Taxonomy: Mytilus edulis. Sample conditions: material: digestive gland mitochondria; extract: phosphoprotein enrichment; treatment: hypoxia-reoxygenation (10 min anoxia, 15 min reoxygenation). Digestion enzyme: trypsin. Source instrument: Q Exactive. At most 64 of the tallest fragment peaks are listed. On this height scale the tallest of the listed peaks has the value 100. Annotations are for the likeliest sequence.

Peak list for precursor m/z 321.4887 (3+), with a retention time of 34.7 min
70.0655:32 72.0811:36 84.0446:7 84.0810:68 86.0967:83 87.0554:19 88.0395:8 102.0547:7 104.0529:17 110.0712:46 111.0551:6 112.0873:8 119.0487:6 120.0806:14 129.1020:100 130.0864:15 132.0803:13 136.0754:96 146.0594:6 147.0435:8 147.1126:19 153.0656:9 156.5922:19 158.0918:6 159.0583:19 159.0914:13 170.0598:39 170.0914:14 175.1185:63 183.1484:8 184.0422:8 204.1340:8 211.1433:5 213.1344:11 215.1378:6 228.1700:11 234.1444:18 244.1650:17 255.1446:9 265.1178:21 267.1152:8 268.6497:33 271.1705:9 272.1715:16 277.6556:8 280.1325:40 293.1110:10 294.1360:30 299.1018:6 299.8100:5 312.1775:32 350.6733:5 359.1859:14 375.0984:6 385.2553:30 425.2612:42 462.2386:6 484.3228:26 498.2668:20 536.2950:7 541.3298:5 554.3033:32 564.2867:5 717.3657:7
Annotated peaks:
84.0446 → imm E-H2O
86.0967 → imm L/I
87.0554 → a1+
102.0547 → imm E
104.0529 → imm M
110.0712 → imm H
112.0873 → imm R-NH3
136.0754 → imm Y
156.5922 → y2++
158.0918 → y1-NH3+
175.1185 → y1+
213.1344 → y3++
265.1178 → internal-YE-CO
268.6497 → y4-H2O++
277.6556 → y4++
293.1110 → internal-YE
312.1775 → y2+
350.6733 → y5-NH3++
359.1859 → y5++
425.2612 → y3+
536.2950 → y4-H2O+
554.3033 → y4+
717.3657 → y5+
Assignment: NMYELHR
Confidence in the match: confident, 99%
Lower-ranked matches: nothing close
Monoisotopic mass: 961.4440 Da
Bond coverage: 5 of 6
Source protein: Eukaryotic translation initiation factor 3 subunit F (MEDL_10729, A0A8S3QMD8)
Residues: 70-76